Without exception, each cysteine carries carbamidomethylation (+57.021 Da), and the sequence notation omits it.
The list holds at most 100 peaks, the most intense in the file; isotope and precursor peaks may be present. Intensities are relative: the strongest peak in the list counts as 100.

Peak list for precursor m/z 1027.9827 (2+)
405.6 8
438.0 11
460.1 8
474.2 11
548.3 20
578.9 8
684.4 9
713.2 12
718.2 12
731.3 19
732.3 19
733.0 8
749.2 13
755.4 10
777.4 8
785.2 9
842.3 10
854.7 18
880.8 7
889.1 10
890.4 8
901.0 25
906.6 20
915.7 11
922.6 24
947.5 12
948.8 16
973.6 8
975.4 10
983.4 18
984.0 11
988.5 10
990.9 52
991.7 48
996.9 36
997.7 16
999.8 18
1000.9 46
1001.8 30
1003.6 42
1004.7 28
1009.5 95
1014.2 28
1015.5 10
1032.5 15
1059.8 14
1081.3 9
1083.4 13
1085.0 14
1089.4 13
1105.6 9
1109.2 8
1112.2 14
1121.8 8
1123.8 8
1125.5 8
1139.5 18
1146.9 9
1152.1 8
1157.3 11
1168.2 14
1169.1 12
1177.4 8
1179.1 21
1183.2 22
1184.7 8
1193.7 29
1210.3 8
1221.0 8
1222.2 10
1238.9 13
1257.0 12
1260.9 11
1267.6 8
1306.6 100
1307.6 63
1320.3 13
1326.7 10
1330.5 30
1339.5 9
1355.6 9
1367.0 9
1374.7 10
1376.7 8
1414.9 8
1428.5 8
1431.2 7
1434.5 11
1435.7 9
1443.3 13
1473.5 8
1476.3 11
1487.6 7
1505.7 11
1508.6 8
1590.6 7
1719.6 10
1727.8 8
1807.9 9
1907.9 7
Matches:
#1 YLTNEQPAESDMEVVTTK (confidence 90%)
Elemental formula: C87H139N21O34S
Error: -0.3 ppm
Matched intensity: 25%
Backbone bonds with an ion: 6 of 17
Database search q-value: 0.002
Labelled peaks:
| m/z | ion |
|---|---|
| 474.2 | b4-H2O |
| 718.2 | y13^2 |
| 731.3 | b6-H2O |
| 732.3 | b6-NH3 |
| 749.2 | b6 |
| 880.8 | y16-H2O^2 |
| 922.6 | y8 |
| 1009.5 | y9 |
| 1306.6 | y12 |
| 1307.6 | y12 M+1 |
| 1434.5 | y13 |
| 1435.7 | y13 M+1 |
| 1508.6 | b13 |
| 1590.6 | b14-NH3 |
| 1807.9 | b16 |

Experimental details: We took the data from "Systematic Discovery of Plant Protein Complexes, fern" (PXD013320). The origin of the sample is Ceratopteris richardii. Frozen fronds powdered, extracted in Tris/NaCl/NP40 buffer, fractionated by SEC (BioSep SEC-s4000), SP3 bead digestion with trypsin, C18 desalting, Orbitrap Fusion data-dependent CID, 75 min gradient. The sample: run type: fraction series; material: frond extract; extract: native extract, size exclusion chromatography. The peptides result from digestion with trypsin. Data acquired on Orbitrap Fusion. Fragment masses are of low resolution, good to about 0.5 m/z.